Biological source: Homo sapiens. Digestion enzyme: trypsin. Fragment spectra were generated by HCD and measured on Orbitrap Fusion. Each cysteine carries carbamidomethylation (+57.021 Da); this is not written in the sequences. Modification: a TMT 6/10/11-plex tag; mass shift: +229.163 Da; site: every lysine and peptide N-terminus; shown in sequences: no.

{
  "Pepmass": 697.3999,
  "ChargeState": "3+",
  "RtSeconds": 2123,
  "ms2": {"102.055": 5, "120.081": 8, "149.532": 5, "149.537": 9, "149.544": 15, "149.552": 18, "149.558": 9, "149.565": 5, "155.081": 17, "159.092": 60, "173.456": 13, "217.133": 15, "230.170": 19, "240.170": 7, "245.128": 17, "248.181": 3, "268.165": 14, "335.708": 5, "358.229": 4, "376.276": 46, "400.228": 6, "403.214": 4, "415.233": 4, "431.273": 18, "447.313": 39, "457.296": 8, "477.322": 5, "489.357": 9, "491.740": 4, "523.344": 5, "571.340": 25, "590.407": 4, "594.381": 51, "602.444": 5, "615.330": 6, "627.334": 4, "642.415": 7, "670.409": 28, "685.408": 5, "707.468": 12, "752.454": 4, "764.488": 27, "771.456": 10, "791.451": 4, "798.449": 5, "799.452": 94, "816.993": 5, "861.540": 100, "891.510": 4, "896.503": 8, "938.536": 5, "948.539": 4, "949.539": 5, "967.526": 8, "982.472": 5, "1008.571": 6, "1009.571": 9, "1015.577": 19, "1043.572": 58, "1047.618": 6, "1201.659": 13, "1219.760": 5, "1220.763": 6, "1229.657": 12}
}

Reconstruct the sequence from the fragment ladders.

The precursor at m/z 697.3999 with charge 3+ has a neutral mass of 2089.178 Da.

y ladder from the C-terminus, baseline water + proton = 19.018:
y1 376.276: +357.258 = K(+229.16)
y2 447.313: +71.037 = A
y3 594.381: +147.068 = F
y4 707.468: +113.087 = L/I
y5 764.488: +57.020 = G
y6 861.540: +97.052 = P
y7 1047.618: +186.078 = W
Final y -> MH+: 1042.57 = a gap of unknown composition

b series (read from the N-terminus; start 1.007, a proton):
b(n) 358.229: +357.222 = possibly Q, or A + G, after taking off the terminal +229.16
b(n) 457.296: +99.067 = V
b(n) 571.340: +114.044 = N
b(n) 670.409: +99.069 = V
b(n) 799.452: +129.043 = E
b(n) 896.503: +97.051 = P
b(n) 1043.572: +147.069 = F
b(n) 1229.657: +186.085 = W

What the steps support is (357.222 Da)VNVEPFWPGLFAK; they leave the rest open. L stands for leucine or isoleucine, which have the same mass.

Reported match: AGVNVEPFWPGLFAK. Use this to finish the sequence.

(tmt)-AG accounts for the 357.222 gap (calc. 357.222).
The peptide's calculated mass is 2089.177 Da.

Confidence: secure
Peak assignments:
102.055	immonium E
120.081	immonium F
155.081	int. PG
159.092	immonium W
217.133	int. PF-CO
230.170	cleaved tag
245.128	int. PF
268.165	int. PGL
358.229	b2+
376.276	y1+
415.233	int. PGLF
431.273	y6++
447.313	y2+
457.296	b3+
571.340	b4+
594.381	y3+
642.415	a5+
670.409	b5+
707.468	y4+
764.488	y5+
771.456	a6+
799.452	b6+
861.540	y6+
896.503	b7+
1015.577	a8+
1043.572	b8+
1047.618	y7+
1201.659	a9+
1229.657	b9+